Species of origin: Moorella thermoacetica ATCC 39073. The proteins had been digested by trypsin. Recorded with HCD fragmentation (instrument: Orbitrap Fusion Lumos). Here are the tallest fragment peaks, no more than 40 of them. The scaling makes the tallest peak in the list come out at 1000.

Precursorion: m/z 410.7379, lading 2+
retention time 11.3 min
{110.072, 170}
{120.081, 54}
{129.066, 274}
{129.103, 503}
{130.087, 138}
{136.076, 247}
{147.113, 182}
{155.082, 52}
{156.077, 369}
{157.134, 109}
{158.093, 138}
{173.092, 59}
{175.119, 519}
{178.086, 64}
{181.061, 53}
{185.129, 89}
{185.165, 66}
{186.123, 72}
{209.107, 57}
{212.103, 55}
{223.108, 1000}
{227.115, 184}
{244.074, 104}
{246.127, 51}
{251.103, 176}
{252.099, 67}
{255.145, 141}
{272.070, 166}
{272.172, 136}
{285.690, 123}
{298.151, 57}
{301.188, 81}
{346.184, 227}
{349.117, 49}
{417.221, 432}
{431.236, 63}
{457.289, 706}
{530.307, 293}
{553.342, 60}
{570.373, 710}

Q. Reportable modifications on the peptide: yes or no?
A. Negative.

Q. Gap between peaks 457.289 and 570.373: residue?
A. The gap amounts to 113.084; the matching residue is leucine or isoleucine (L/I) at residue mass 113.084.

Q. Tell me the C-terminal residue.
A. That is arginine (R).

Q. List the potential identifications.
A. SYLGKPR
Match confidence: 90%

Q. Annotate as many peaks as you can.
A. 175.119 y1 | 272.172 y2 | 457.289 y4 | 570.373 y5 | 285.690 y5++ | 251.103 b2 | 158.093 y1-NH3 | 255.145 y2-NH3 | 553.342 y5-NH3 | 223.108 a2 | 186.123 internal-GK | 136.076 immonium Y

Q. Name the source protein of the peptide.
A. Uncharacterized protein (Moth_0366, Q2RLI9), residues 127 to 133.

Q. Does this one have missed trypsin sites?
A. No, none.

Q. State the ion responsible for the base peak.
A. The m/z 223.108 peak is a2, meaning the first 2 residues (SY), charge 1+, minus CO.

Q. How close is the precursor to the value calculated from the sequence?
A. Error +1.2 ppm vs. calculated m/z 410.7374.